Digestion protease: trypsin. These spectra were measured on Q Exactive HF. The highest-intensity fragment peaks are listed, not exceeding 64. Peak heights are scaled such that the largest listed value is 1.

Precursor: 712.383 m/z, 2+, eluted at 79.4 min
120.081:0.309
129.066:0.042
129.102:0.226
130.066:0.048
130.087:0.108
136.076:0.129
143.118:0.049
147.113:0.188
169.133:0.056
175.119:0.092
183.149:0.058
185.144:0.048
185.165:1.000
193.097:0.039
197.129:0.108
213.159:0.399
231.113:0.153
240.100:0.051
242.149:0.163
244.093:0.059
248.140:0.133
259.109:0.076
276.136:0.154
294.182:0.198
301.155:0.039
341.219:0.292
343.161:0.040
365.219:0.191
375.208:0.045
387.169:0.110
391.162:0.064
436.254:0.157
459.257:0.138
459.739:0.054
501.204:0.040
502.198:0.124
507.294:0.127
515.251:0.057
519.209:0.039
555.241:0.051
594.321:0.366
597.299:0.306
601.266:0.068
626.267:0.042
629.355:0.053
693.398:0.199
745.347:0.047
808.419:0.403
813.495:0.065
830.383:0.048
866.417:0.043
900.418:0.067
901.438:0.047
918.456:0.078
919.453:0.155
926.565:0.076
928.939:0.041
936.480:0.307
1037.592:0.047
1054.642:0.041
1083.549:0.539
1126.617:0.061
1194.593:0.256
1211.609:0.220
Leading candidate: VIQFQDVSAAAFK
P(correct): 0.99
Other possibilities: n/a
Calculated monoisotopic mass: 1422.7507 Da | Share of listed intensity explained: 73% | Cleavages seen: 11 of 12 | Neutral mass: 1422.751 Da
Peak labels:
* 120.081 = immonium F
* 129.102 = y(1)-H2O
* 130.087 = y(1)-NH3
* 147.113 = y(1)
* 185.165 = a(2)
* 213.159 = b(2)
* 242.149 = int(IQ)
* 244.093 = int(QD)
* 248.140 = int(QF-CO)
* 276.136 = int(QF)
* 294.182 = y(2)
* 341.219 = b(3)
* 343.161 = int(QDV)
* 365.219 = y(3)
* 391.162 = int(FQD)
* 436.254 = y(4)
* 459.739 = y(9)-H2O 2+
* 507.294 = y(5)
* 594.321 = y(6)
* 597.299 = y(11)-H2O 2+
* 693.398 = y(7)
* 808.419 = y(8)
* 919.453 = y(9)-NH3
* 936.480 = y(9)
* 1083.549 = y(10)
* 1194.593 = y(11)-NH3
* 1211.609 = y(11)